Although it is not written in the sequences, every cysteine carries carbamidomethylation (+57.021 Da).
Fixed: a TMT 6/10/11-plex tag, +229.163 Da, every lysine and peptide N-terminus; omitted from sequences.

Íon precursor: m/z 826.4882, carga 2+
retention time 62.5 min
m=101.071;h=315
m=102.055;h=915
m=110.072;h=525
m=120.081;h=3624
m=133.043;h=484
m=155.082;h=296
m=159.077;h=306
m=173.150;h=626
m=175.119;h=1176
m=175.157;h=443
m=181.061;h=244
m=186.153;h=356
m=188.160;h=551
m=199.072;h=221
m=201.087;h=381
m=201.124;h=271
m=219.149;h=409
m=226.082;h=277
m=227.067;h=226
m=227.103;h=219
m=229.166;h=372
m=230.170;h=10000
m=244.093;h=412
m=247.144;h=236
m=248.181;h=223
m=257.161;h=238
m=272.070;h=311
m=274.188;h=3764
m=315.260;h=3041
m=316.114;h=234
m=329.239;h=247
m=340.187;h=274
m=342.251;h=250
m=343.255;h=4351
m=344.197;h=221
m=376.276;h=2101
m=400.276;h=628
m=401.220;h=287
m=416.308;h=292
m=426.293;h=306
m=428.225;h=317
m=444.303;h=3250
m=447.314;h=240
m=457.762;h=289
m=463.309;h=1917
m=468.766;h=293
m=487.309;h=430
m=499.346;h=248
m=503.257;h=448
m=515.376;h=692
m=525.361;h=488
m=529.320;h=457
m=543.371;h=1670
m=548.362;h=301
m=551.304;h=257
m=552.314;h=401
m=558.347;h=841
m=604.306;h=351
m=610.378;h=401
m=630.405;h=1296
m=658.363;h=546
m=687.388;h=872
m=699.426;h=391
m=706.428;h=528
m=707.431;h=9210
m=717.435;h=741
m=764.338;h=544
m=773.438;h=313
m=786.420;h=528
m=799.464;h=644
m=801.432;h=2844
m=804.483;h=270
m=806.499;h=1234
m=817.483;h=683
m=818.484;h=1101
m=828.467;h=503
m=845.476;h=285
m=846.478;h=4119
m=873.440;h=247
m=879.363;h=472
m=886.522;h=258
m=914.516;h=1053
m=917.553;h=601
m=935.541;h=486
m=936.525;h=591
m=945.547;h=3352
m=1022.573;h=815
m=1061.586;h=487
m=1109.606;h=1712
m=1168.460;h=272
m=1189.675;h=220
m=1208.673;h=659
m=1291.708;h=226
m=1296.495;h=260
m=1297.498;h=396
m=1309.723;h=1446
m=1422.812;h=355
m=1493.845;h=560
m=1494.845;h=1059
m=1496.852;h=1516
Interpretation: ITVSSEVPFSK (confidence 99%)
Molecular formula: C70[13C]8H128N14[15N]2O22; Error: +1.2 ppm; Explained intensity: 65%; Bonds covered: 10 of 10; From protein: Large ribosomal subunit protein eL22 (LOC100699599, A0A669CR21); Stretches of unproven order: none
Interpreted peaks:
102.055 Imm-E
120.081 Imm-F
201.124 int. TV
230.170 cleaved tag
315.260 a1
343.255 b1
344.197 int. VPF
376.276 y1
416.308 a2
426.293 b2-H2O
444.303 b2
463.309 y2
515.376 a3
525.361 b3-H2O
543.371 b3
610.378 y3
630.405 b4
699.426 b5-H2O
707.431 y4
717.435 b5
806.499 y5
817.483 parent-H2O^2
818.484 a6
828.467 b6-H2O
846.478 b6
917.553 a7
935.541 y6
945.547 b7
1022.573 y7
1109.606 y8
1189.675 b9
1208.673 y9
1291.708 y10-H2O
1309.723 y10

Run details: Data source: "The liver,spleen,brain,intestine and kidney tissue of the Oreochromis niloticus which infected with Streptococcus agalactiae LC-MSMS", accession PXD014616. The analysed material came from Oreochromis niloticus niloticus. Sample details: fraction: 5. For digestion, trypsin was used. The peptide ions were fragmented by HCD; the mass spectrometer was Q Exactive.